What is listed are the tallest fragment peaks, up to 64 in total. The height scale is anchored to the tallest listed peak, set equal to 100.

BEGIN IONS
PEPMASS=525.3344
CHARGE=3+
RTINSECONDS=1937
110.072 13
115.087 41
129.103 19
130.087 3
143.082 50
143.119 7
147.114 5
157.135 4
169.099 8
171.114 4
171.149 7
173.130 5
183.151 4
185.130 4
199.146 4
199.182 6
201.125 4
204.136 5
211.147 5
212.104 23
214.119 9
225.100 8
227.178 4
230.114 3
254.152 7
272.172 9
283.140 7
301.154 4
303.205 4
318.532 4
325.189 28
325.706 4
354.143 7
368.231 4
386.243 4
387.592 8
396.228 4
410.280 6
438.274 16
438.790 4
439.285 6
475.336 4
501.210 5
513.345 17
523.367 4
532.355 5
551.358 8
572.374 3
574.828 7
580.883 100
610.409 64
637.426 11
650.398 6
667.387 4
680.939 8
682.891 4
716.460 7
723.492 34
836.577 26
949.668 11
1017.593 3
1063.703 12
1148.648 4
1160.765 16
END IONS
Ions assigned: 272.17 [y2 +PR], 610.41 [y5 +PKL], 723.49 [y6 +L], 836.58 [y7 +L], 949.67 [y8 +L], 475.34 [y8++], 1063.70 [y9 +N], 532.36 [y9++], 1160.77 [y10 +P], 580.88 [y10++], 637.43 [y11++ +L], 680.94 [y12++ +S], 716.46 [y13++ +A], 143.08 [b2 +AA], 214.12 [b3 +A], 301.15 [b4 +S], 368.23 [y3-NH3], 410.28 [y7-NH3++], 572.37 [y10-NH3++], 283.14 [b4-H2O], 396.23 [b5-H2O], 115.09 [a2], 173.13 [int SL-CO], 183.15 [int LP-CO], 199.18 [int LL-CO], 201.13 [int SL], 211.15 [int LP], 212.10 [int PN], 227.18 [int LL], 230.11 [int AAS], 325.19 [int LPN], 438.27 [int LPNL], 551.36 [int PNLLL]
Interpretation: AAASLPNLLLPKLPR (confident, 99%)
Modified residues: none | Chemical formula: C73H128N20O18 | Calculated mass: 1572.9715 Da | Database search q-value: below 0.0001 | Source protein: 4-hydroxybenzoate decarboxylase subunit C (DEACI_2493, A0A8S0WPC2) | Protein's organism: Acididesulfobacillus acetoxydans | Precursor neutral mass: 1572.981 Da

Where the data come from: Derived from Acididesulfobacillus acetoxydans. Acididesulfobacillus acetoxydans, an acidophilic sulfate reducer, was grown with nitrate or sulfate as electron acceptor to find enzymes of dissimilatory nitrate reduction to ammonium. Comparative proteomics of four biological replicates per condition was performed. Peptides were generated by digestion with trypsin. The peptide ions were fragmented by HCD; the mass spectrometer was Orbitrap Exploris 480.